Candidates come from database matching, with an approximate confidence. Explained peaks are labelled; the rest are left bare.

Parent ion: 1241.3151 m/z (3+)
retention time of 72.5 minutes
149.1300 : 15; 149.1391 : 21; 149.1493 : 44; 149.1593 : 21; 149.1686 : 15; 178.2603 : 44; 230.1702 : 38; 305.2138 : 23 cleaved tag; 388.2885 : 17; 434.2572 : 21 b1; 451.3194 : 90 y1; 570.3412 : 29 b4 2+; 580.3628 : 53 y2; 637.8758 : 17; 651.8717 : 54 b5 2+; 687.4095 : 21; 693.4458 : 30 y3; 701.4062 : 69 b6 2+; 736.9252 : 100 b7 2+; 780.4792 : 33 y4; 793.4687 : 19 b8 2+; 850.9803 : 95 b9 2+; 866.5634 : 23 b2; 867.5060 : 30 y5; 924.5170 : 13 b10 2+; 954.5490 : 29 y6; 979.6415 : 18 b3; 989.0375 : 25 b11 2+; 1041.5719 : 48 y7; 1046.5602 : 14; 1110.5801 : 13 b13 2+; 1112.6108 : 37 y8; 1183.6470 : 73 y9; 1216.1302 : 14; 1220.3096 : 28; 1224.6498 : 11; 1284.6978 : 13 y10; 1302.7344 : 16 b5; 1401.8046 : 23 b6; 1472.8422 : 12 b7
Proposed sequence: (+304.21)-EK(+304.21)LC(+57.02)YVALDFENEM(+15.99)ATAASSSSLEK(+304.21) [0.99]
Formula: C143[13C]21H264N32[15N]6O54S2 | Calculated mass: 3720.9048 Da | Intensity explained: 76% | Bonds covered: 22 of 24 | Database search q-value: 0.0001 | Measured neutral mass: 3720.923 Da | Residues whose order the peaks leave open: N12-E13, M14-A15

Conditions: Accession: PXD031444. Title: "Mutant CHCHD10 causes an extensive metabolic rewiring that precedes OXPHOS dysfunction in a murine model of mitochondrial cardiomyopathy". Sample from Mus musculus. Sample conditions: material: heart. Digestion enzyme: trypsin. MS2 spectra: HCD, acquired on Orbitrap Fusion Lumos.